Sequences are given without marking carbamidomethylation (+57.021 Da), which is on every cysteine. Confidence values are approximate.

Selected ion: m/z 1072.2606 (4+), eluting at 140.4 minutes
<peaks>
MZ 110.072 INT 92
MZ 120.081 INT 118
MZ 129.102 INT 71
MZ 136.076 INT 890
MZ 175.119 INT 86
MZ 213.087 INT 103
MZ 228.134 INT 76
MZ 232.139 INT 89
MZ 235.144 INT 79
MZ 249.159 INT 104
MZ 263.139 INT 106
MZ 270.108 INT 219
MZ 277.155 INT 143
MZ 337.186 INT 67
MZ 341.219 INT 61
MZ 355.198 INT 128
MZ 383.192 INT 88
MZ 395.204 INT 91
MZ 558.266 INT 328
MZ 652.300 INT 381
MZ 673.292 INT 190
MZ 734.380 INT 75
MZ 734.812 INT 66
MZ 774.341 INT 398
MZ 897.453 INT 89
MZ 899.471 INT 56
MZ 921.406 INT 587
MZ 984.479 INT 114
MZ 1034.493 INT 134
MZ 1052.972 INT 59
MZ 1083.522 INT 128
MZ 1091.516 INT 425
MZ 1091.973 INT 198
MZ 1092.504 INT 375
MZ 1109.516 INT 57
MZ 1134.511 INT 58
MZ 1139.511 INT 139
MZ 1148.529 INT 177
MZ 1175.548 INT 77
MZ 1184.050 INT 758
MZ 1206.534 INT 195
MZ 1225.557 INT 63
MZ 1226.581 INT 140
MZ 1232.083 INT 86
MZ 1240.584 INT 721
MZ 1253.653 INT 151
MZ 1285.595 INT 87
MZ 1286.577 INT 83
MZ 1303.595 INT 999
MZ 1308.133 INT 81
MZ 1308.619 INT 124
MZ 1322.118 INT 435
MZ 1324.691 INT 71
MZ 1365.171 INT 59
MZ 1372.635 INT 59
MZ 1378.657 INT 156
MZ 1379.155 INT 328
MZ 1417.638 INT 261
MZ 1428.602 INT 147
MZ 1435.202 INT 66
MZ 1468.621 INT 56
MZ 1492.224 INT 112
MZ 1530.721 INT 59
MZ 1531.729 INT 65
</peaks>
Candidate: VYYSAGPKDEDQDYIVDHSIAIYLLNPDGLFTDYYGR (confidence 99%)
Mods: none
Formula: C197H281N45O63
Calculated mass: 4285.0168 Da
Matched intensity: 84%
Bonds covered: 20 of 36
Organism: Mus musculus
Residues the ladder does not order: V1-Y2, Y3-D13, Y14-S19
Fragment matches: 110.072 (Imm-H); 120.081 (Imm-F); 136.076 (Imm-Y); 175.119 (y1); 213.087 (int(PD)); 228.134 (int(LN)); 232.139 (y2); 235.144 (a2); 249.159 (int(YI-CO)); 263.139 (b2); 270.108 (int(PDG)); 277.155 (int(YI)); 341.219 (int(LLN)); 383.192 (int(PDGL)); 395.204 (y3); 558.266 (y4); 652.300 (y11(2+)); 673.292 (y5); 734.812 (b13(2+)); 774.341 (y6); 921.406 (y7); 1034.493 (y8); 1091.516 (y9); 1091.973 (b19(2+)); 1092.504 (b10-H2O); 1139.511 (b20-H2O(2+)); 1148.529 (b20(2+)); 1184.050 (b21(2+)); 1206.534 (y10); 1240.584 (b22(2+)); 1285.595 (y11-H2O); 1286.577 (y11-NH3); 1303.595 (y11); 1322.118 (b23(2+)); 1378.657 (b24(2+)); 1379.155 (b24(2+)+i); 1417.638 (y12); 1435.202 (b25(2+)); 1468.621 (b13); 1492.224 (b26(2+)); 1530.721 (y13); 1531.729 (b27-H2O(2+))

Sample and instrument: Sample species: Mus musculus. Experimental condition: genotype: wild type; material: heart; extract: integral membrane fraction (carbonate-extracted); time: adult. Proteins were digested with trypsin.